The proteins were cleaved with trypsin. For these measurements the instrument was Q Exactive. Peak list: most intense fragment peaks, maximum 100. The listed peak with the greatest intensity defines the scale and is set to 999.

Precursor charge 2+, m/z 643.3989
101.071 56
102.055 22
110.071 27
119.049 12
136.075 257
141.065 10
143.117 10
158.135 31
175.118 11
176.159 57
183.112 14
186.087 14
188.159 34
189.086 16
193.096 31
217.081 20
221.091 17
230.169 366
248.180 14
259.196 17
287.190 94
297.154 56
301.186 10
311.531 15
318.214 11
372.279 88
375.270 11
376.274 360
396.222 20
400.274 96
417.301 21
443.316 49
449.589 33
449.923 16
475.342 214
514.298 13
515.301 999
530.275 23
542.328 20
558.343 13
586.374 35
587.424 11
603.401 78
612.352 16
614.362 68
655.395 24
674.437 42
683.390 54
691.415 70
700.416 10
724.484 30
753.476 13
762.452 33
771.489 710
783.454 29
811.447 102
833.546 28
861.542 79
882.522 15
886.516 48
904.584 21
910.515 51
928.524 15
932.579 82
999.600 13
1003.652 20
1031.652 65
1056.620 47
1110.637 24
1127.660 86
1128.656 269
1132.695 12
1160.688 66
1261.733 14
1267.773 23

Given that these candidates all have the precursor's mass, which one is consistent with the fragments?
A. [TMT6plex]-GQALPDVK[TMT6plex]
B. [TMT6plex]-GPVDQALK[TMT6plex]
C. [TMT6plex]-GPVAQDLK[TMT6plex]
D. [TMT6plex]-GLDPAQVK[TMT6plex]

Option: D; peptide: [TMT6plex]-GLDPAQVK[TMT6plex]. Matching the b and y ions to the spectrum gives 6 for A, 4 for B, 4 for C and 14 for D.

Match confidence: 99%
Peak identities: 515.301: b3, 771.489: y5, 230.169: cleaved tag, 376.274: y1, 475.342: y2, 811.447: b6, 400.274: b2, 287.190: b1, 372.279: a2, 603.401: y3, 297.154: PAQ internal, 101.071: imm(Q), 683.390: b5, 910.515: b7, 886.516: y6, 674.437: y4, 586.374: y3-NH3, 783.454: a6, 655.395: a5, 396.222: PAQV internal, 259.196: a1, 612.352: b4, 882.522: a7, 999.600: y7